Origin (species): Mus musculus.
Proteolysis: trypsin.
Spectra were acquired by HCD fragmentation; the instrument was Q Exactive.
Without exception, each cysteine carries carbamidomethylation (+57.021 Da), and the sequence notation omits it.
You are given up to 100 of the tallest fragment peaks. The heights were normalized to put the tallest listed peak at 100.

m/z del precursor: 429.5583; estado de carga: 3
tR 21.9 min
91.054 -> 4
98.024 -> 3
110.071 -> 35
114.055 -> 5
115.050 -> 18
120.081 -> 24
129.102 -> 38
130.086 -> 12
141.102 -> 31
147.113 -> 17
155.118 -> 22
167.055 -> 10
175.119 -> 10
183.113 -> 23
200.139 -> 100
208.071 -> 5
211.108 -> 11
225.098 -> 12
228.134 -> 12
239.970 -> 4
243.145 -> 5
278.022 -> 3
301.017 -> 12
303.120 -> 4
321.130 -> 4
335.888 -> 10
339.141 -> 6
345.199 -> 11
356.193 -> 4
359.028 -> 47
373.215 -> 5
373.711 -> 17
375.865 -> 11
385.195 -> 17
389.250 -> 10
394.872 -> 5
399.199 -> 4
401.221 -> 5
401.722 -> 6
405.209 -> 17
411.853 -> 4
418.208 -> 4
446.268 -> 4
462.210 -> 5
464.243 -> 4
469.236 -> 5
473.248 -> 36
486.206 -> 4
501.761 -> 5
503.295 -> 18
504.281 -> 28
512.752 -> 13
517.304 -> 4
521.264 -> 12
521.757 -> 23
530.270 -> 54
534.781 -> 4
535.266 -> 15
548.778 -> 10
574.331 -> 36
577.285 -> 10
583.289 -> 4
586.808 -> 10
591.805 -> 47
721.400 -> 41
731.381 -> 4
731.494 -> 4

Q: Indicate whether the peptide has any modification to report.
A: Yes. Present: a diglycine remnant of ubiquitin on K9.

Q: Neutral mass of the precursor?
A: Neutral mass: 1285.653 Da; formula: (m/z − 1.00728) × 3.

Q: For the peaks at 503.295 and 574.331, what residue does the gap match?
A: The difference is 71.036, which corresponds to alanine (A), residue mass 71.037.

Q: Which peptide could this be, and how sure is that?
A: NINSHFANK[GG]K (99%)

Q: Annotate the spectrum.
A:
imm. H 110.071
imm. F 120.081
y(1)-H2O 129.102
y(1)-NH3 130.086
y(1) 147.113
a(2) 200.139
b(2)-NH3 211.108
internal-SH 225.098
b(2) 228.134
internal-NSH-H2O 321.130
internal-NSH 339.141
y(2) 389.250
y(7)-H2O²⁺ 464.243
y(7)²⁺ 473.248
internal-NSHF 486.206
y(3) 503.295
y(8)-H2O²⁺ 521.264
y(8)-NH3²⁺ 521.757
y(8)²⁺ 530.270
y(4) 574.331
y(9)²⁺ 586.808
y(5) 721.400